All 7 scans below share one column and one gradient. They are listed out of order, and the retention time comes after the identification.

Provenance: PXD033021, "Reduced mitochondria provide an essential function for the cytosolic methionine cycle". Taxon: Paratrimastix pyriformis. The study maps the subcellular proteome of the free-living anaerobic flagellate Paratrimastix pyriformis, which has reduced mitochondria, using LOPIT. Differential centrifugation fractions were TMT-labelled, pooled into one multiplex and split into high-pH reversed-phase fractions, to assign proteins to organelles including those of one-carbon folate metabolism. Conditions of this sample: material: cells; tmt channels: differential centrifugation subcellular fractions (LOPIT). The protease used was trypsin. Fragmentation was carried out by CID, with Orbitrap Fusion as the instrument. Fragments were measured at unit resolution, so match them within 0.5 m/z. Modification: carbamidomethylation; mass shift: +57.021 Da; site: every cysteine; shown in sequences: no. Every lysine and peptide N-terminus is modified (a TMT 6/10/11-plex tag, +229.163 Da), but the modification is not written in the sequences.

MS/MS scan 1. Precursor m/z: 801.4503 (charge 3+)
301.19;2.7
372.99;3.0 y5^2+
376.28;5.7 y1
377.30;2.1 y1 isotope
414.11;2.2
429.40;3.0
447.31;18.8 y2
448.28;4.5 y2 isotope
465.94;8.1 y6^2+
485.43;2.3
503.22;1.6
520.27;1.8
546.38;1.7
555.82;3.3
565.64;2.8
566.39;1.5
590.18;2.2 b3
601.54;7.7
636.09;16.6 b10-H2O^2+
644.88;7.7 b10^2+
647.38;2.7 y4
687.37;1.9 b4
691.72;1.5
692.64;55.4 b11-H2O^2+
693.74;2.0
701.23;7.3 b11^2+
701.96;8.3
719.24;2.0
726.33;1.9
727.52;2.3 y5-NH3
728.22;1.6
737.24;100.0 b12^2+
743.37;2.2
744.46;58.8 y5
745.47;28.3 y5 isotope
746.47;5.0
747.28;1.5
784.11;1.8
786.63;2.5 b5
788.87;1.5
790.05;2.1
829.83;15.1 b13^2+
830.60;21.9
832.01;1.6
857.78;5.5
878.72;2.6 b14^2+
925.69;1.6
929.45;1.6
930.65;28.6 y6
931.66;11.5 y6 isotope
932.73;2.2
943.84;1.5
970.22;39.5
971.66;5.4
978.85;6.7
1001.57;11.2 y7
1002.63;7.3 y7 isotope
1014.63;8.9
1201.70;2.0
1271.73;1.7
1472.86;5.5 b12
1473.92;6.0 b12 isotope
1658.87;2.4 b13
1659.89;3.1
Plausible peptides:
* LSCPVAICASLAWPTVAK [near certain]
RT: 144.4 min

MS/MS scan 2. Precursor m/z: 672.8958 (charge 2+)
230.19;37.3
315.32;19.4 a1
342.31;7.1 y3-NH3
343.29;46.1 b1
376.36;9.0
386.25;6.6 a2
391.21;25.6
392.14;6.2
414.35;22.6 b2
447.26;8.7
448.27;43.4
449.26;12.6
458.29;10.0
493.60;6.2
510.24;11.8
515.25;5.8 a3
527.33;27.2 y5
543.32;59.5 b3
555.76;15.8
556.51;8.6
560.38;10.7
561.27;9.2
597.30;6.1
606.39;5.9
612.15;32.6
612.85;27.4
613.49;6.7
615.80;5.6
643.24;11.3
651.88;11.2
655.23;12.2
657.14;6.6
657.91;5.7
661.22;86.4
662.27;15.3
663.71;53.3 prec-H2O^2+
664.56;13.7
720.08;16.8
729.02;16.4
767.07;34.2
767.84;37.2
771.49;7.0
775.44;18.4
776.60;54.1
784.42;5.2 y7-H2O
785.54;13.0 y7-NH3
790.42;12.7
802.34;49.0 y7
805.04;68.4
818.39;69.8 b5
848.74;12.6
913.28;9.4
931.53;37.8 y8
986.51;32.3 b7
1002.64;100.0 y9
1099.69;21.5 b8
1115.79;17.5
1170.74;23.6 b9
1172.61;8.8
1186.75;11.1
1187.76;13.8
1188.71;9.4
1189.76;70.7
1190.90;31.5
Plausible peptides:
* LAEQFPALAR [near certain]
RT: 103.3 min

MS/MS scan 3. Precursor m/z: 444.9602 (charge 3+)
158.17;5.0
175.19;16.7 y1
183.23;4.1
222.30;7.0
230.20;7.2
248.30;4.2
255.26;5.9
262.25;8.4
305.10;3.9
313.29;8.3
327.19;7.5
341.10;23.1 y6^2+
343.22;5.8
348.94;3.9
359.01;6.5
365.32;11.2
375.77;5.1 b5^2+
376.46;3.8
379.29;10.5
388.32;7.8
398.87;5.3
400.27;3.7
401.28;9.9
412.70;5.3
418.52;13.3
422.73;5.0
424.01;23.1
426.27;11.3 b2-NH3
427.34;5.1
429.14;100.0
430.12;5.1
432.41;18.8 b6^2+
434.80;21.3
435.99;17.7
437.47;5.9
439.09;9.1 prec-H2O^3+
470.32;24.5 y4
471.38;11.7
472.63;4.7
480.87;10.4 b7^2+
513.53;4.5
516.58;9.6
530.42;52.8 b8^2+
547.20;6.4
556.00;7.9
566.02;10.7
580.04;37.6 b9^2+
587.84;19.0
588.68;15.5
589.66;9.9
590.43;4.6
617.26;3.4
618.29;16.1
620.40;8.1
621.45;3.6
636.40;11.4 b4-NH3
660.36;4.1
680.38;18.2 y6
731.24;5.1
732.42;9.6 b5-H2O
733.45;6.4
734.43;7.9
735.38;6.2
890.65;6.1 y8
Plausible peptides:
* GRPLPIPVVR [near certain]
RT: 76.8 min

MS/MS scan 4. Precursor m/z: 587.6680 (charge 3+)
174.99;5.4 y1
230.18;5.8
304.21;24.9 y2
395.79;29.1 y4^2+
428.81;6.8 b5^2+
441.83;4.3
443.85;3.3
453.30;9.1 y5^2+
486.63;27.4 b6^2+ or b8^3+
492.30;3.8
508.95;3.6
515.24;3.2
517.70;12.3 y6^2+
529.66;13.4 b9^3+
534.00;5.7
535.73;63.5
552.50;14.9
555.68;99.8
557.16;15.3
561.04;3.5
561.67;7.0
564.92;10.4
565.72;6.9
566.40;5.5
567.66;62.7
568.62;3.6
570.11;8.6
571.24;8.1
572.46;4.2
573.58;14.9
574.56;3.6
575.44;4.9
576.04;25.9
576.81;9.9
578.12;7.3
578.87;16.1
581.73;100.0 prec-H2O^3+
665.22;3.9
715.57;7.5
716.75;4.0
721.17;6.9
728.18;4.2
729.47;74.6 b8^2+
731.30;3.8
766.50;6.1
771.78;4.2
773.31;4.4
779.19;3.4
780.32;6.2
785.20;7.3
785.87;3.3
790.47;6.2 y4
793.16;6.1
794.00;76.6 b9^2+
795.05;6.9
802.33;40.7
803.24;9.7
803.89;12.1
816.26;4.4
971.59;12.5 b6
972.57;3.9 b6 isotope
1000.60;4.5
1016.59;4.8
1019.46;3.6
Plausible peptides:
* VLREEDKEER [near certain]
RT: 44.6 min

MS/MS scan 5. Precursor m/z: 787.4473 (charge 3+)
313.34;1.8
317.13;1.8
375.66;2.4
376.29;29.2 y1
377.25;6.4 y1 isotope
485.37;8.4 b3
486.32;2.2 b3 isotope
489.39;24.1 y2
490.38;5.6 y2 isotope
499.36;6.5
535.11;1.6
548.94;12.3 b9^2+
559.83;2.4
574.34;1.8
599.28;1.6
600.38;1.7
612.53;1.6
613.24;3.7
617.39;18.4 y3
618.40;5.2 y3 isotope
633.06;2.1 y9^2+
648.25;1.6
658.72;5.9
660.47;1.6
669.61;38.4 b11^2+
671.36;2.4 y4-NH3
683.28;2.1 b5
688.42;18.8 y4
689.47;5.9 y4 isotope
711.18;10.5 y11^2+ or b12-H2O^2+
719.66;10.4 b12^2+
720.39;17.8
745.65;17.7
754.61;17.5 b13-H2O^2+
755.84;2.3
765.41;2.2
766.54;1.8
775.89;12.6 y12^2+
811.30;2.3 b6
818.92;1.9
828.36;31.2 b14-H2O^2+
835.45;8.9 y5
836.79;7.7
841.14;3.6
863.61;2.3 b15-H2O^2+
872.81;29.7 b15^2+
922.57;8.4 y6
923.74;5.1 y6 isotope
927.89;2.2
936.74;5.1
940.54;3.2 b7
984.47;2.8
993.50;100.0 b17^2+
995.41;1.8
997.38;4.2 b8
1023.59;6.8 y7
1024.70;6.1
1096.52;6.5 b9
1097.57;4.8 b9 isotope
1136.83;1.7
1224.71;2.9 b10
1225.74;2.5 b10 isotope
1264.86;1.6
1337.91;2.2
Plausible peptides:
* SPAPTQEGVQLTSFAQLK [near certain]
RT: 119.5 min

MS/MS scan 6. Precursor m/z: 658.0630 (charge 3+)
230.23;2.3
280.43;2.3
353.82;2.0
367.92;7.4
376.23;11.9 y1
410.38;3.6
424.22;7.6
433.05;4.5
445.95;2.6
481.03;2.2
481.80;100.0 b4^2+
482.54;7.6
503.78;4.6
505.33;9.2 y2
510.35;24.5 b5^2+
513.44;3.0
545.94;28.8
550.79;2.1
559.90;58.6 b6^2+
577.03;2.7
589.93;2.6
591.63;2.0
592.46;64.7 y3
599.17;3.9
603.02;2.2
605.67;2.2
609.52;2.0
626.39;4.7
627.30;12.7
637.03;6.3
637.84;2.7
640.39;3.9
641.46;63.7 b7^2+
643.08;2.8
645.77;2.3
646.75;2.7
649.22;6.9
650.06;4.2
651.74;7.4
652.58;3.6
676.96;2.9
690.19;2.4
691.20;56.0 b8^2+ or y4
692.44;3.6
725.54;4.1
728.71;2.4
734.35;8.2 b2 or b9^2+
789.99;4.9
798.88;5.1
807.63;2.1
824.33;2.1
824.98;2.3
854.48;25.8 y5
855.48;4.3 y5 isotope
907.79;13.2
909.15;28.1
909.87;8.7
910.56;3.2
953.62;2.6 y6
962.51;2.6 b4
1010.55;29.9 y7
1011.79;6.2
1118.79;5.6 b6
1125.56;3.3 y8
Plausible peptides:
* KFLDGVYVSEK [near certain]
RT: 97.2 min

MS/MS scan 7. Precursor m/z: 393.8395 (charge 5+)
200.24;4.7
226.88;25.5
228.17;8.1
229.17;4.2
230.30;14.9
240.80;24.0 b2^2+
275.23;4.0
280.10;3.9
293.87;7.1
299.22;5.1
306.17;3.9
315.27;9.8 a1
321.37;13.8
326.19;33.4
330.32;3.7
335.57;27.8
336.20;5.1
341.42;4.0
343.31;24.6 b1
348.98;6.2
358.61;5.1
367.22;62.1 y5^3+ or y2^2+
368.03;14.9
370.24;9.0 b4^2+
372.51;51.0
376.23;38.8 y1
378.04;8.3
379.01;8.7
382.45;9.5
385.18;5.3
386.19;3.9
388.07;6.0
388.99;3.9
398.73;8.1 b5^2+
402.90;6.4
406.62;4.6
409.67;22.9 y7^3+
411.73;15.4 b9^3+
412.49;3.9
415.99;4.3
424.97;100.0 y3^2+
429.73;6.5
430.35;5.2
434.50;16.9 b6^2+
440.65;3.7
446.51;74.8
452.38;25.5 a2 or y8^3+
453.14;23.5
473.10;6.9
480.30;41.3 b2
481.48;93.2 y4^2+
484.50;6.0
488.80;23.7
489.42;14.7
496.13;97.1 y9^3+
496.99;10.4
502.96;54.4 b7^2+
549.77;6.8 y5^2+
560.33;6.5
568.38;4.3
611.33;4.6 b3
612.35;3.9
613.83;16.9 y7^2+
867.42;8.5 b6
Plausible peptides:
* IHMQGAHLDKK [near certain]
RT: 55.3 min